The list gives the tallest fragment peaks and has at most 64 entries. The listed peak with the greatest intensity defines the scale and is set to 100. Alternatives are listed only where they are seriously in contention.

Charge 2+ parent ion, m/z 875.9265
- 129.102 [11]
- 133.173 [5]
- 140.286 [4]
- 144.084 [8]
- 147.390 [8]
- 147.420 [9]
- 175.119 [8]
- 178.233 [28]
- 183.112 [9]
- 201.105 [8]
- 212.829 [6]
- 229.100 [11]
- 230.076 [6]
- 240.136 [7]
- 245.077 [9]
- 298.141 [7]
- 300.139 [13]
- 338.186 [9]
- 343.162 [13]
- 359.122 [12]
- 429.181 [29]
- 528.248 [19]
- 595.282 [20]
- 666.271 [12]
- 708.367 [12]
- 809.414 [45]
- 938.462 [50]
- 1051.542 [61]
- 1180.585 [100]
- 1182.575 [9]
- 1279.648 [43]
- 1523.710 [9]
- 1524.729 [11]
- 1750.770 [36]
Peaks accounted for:
ion	m/z
y1 +R	175.119
y2 +Y	338.186
y4 +QE	595.282
y5 +I	708.367
y6 +T	809.414
y7 +E	938.462
y8 +L	1051.542
y9 +E	1180.585
y10 +V	1279.648
y12 +DE	1523.710
b3 +IND	343.162
int(ND)	230.076
int(DE)	245.077
int(NDE)	359.122
Best candidate: INDEVELETIQEYR
Match confidence: 99%
Close rivals: nothing close
Chemical formula: C75H119N19O29; Error: -2.1 ppm; Matched intensity: 62%; Cleavages seen: 11 of 13; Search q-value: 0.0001; Protein's organism: Trichoplusia ni; Precursor neutral mass: 1749.838 Da

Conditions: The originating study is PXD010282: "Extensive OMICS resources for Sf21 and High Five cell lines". Organisms in this study: Spodoptera frugiperda and Trichoplusia ni. Proteolytic enzyme: trypsin. Where isotope peaks gave a fragment's charge, it was converted to its singly charged m/z.